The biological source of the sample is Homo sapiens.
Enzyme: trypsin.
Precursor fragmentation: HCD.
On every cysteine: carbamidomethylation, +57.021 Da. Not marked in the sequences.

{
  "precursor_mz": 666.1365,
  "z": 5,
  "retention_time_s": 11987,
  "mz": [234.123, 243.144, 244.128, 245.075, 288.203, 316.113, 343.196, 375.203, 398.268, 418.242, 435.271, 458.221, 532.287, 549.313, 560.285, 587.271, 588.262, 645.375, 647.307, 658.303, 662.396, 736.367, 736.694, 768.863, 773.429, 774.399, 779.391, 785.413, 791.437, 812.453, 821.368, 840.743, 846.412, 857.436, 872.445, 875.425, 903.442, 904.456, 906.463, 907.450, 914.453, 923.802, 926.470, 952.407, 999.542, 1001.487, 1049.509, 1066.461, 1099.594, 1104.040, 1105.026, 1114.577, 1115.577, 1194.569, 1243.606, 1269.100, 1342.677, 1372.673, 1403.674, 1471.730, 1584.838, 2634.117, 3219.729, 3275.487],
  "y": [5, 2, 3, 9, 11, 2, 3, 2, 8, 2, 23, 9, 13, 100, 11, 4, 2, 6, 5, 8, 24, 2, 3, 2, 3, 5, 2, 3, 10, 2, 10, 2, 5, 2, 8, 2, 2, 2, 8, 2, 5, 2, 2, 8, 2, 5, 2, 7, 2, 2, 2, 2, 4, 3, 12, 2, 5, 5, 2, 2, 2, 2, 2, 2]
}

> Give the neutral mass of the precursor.
Multiplying (m/z − 1.00728) by 5 gives a neutral mass of 3325.646 Da.

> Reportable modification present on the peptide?
No, there is none to report.

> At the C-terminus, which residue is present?
Arginine, R.

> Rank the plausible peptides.
KDVDEAYMNKVELESRLEGLTDEINFLR
Conf.: almost certain

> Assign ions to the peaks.
243.144  int. NK
244.128  b2
245.075  int. DE
288.203  y2
316.113  int. DEA
343.196  b3
375.203  int. INF
418.242  y3-NH3
435.271  y3
458.221  b4
532.287  y4-NH3
549.313  y4
587.271  b5
645.375  y5-NH3
647.307  b11(2+)
658.303  b6
662.396  y5
736.367  b19(3+)
773.429  y6-H2O
791.437  y6
821.368  b7
906.463  y7
952.407  b8
1066.461  b9
1104.040  b19(2+)
1194.569  b10

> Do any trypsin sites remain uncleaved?
The count is 3, after K1, K10 and R16.

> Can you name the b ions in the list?
b2, b3, b4, b5, b6, b7, b8, b9, b10, b11 and b19.

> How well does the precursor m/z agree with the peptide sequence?
With a calculated m/z of 666.1373, the error comes to -1.2 ppm.

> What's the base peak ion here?
At m/z 549.313 the ion is y4, which denotes the last 4 residues (NFLR), charge 1+.